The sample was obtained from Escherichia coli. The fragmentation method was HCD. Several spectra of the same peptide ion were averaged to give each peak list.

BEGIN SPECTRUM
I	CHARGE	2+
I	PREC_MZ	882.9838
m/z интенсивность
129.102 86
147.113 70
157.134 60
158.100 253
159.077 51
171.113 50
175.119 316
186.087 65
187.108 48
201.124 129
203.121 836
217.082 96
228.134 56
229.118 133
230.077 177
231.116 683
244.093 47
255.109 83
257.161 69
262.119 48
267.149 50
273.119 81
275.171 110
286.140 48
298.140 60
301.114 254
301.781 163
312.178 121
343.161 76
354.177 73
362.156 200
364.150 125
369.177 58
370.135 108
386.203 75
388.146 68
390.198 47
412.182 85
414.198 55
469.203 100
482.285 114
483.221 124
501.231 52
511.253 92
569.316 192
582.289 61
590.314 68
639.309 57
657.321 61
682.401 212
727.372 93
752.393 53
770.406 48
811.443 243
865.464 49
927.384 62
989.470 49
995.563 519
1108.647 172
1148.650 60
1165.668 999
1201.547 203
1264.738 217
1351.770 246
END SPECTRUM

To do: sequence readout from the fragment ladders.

The precursor appears at m/z 882.9838 with charge 2+; its neutral mass is 1763.953 Da.

Beginning at water plus a proton (19.018), read the y ions from the C-terminus:
y1 175.119: +156.101 = R
y2 312.178: +137.059 = H
y4 482.285: +170.107 = tentatively A + V, or G + L/I, order unknown
y5 569.316: +87.031 = S
y6 682.401: +113.085 = L/I
y7 811.443: +129.042 = E
y9 995.563: +184.120 = tentatively A + L/I, order unknown
y10 1108.647: +113.084 = L/I
y11 1165.668: +57.021 = G
y12 1264.738: +99.070 = V
y13 1351.770: +87.032 = S
Last y ion to MH+: 413.19 = an unread stretch

b ions: N-terminus first, starting mass one proton (1.007):
b2 229.118: +228.111 = tentatively D + L/I, or E + V, or M + P, order unknown
b3 286.140: +57.022 = G
b4 343.161: +57.021 = G
b5 414.198: +71.037 = A
b6 501.231: +87.033 = S
b ion 657.321: +156.090 = tentatively R, or G + V, order unknown
b ion 770.406: +113.085 = L/I

These steps get as far as [228.111]GGASVGL[184.120]ELS[170.107]HR, leaving the gaps open. I and L are not distinguished.

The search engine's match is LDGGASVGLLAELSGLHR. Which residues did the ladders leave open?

228.111 = LD (calculated 228.111)
184.120 = LA (calculated 184.121)
170.107 = GL (calculated 170.106)
Its calculated mass is 1763.953 Da, and the precursor gives 1763.953.

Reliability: very high
Labelled peaks:
- 175.119: y1
- 312.178: y2
- 482.285: y4
- 569.316: y5
- 682.401: y6
- 811.443: y7
- 995.563: y9
- 1108.647: y10
- 1165.668: y11
- 1264.738: y12
- 1351.770: y13
- 229.118: b2
- 286.140: b3
- 343.161: b4
- 414.198: b5
- 501.231: b6
- 657.321: b8
- 770.406: b9
- 1148.650: y11-17
- 483.221: b6-18
- 582.289: b7-18
- 639.309: b8-18
- 752.393: b9-18
- 201.124: a2
- 386.203: a5
- 159.077: int(AS)
- 171.113: int(GL)
- 186.087: int(GGA)
- 187.108: int(SV)
- 230.077: int(DGG)
- 273.119: int(GGAS)
- 301.114: int(DGGA)